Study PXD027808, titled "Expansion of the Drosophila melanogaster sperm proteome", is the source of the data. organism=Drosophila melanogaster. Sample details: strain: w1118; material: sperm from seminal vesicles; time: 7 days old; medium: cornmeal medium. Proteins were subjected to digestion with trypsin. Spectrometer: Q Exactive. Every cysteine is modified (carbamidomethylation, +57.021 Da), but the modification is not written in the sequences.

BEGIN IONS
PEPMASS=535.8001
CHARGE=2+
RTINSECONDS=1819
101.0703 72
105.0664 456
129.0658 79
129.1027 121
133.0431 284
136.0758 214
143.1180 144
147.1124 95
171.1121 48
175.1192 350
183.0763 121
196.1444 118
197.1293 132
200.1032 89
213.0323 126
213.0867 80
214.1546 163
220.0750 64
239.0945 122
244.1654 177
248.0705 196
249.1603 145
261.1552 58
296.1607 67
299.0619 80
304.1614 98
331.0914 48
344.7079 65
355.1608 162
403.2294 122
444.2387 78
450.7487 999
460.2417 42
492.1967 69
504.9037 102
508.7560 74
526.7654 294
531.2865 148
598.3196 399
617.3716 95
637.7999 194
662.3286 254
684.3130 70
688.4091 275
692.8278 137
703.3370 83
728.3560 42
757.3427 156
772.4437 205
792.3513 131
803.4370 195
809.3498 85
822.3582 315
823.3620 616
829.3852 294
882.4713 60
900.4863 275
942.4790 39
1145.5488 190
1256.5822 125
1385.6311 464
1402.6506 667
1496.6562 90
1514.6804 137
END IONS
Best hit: AVPDASLNKR - 99%
Formula: C45H79N15O15
Share of listed intensity explained: 22%
Bond coverage: 5 of 9
Measured neutral mass: 1069.586 Da
Residues whose order the peaks leave open: A1-V2, S6-K9
Fragment assignments: 450.7487: y8++, 175.1192: y1, 688.4091: y6, 900.4863: y8, 803.4370: y7, 143.1180: a2, 617.3716: y5, 344.7079: y6++, 882.4713: y8-H2O, 171.1121: b2
Another precursor seems to contribute: SCCMQVER (2+, m/z 535.21): 248.0705: b2, 304.1614: y2, 403.2294: y3, 531.2865: y4, 662.3286: y5, 822.3582: y6